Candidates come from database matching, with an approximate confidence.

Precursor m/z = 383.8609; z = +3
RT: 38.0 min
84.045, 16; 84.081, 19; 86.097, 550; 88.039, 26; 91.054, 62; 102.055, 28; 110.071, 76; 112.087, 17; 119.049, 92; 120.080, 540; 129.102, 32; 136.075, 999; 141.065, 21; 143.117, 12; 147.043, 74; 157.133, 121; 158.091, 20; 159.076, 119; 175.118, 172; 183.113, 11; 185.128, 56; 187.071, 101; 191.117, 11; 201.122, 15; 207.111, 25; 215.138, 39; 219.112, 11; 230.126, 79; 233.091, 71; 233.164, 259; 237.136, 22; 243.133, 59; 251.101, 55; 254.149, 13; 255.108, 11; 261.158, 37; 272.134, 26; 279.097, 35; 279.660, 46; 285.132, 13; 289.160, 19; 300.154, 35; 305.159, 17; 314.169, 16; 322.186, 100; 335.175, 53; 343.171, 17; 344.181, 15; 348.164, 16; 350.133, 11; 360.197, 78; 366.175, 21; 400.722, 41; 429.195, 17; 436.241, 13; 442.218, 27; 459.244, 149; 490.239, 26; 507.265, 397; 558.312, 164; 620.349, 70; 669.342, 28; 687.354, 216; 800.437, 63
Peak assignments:
175.12	y1 +R
322.19	y2 +F
459.24	y3 +H
230.13	y3++
558.31	y4 +V
279.66	y4++
687.35	y5 +E
344.18	y5++
800.44	y6 +L
400.72	y6++
436.24	y7++ +A
279.10	b2 +YD
350.13	b3 +A
158.09	y1-NH3
305.16	y2-NH3
442.22	y3-NH3
669.34	y5-H2O
335.18	y5-H2O++
251.10	a2
157.13	int AL-CO
159.08	int DA-CO
185.13	int AL
187.07	int DA
215.14	int LE-CO
243.13	int LE
285.13	int HF
300.15	int DAL
314.17	int ALE
348.16	int EVH-H2O
366.18	int EVH
429.20	int DALE
84.05	immonium E-H2O
86.10	immonium L/I
88.04	immonium D
102.06	immonium E
110.07	immonium H
112.09	immonium R-NH3
120.08	immonium F
136.08	immonium Y
Assignment: YDALEVHFR
Probability correct: 0.99
Formula: C53H76N14O15
Mass error: -0.5 ppm
Bonds covered: 7 of 8
Protein match: Helicase ATP-binding domain-containing protein (PTTT1_LOCUS40659, A0A8J9X5G1)
Measured neutral mass: 1148.561 Da
Residues the ladder does not order: Y1-D2

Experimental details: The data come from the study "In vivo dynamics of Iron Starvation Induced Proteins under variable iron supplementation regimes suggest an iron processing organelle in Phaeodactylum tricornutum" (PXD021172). Species: Phaeodactylum tricornutum. Experimental condition: material: cells. Enzyme used for proteolysis: trypsin. Instrument of acquisition: Q Exactive Plus.